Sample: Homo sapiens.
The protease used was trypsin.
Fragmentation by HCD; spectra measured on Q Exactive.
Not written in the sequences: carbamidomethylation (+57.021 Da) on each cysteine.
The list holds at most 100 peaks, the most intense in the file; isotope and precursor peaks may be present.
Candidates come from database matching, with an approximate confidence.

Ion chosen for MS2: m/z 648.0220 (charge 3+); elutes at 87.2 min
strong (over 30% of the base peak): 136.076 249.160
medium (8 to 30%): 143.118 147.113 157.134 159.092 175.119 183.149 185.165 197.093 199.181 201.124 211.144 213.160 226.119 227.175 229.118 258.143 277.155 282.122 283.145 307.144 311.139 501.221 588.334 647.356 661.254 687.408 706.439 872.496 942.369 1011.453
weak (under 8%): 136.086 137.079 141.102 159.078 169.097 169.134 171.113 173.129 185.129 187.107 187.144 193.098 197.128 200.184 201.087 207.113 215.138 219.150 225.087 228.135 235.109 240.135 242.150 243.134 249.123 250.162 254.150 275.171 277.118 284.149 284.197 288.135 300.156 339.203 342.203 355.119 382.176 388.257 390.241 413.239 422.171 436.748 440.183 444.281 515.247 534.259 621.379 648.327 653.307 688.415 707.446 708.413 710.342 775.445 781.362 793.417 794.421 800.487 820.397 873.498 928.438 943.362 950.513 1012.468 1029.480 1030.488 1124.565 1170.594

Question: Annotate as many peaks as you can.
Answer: 147.113 y1, 199.181 a2, 200.184 a2 M+1, 227.175 b2, 258.143 y2-NH3, 275.171 y2, 382.176 b6-H2O++, 388.257 y3, 515.247 b8++, 588.334 y5, 653.307 b5, 687.408 y6, 688.415 y6 M+1, 781.362 b6, 800.487 y7, 928.438 b7, 1029.480 b8, 1030.488 b8 M+1, 1124.565 b9-H2O

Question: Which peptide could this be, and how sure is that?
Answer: LLCEHQFTIIVAELQK
ID confidence: very high

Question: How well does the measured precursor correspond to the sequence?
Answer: With a calculated m/z of 648.0204, the error comes to +2.5 ppm.

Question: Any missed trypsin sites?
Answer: There are none.

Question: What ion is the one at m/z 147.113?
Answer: The peak at m/z 147.113 is the ion y1, which here means the last residue (K), charge 1+.